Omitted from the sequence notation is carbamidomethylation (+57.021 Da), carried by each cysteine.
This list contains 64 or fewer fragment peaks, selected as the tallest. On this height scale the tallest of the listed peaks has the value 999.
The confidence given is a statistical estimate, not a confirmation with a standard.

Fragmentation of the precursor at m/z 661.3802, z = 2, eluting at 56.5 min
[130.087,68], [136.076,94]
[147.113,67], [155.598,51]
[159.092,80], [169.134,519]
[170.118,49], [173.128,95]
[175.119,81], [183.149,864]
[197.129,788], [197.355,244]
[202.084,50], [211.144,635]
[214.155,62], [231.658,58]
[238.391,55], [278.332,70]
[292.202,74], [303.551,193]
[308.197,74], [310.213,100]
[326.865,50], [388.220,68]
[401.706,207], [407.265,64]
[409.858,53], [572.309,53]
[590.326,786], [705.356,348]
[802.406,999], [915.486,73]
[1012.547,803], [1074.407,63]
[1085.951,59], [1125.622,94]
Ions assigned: 175.119 y1; 590.326 y6; 705.356 y7; 802.406 y8; 401.706 y8^2; 915.486 y9; 1012.547 y10; 1125.622 y11; 197.129 b2; 310.213 b3; 407.265 b4; 292.202 b3-H2O; 169.134 a2; 183.149 internal-PL-CO; 211.144 internal-PL; 308.197 internal-PLP
Ranking:
  VPLPLPN[+0.9840]GASSLR, confident, 99%
PTMs: deamidation on N7 | Precursor error: +4.3 ppm | Intensity explained: 80% | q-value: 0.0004 | From protein: Amine oxidase (AOC2, A0A9L0TLM3) | Location: 285-297 | Protein's organism: Equus caballus | Precursor neutral mass: 1320.746 Da | Order not fixed by the main ion series: V1-P2, G8-L12

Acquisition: Taxon: Equus caballus. Recorded for this sample: material: dentin. The digestion used trypsin. Instrument = Q Exactive HF.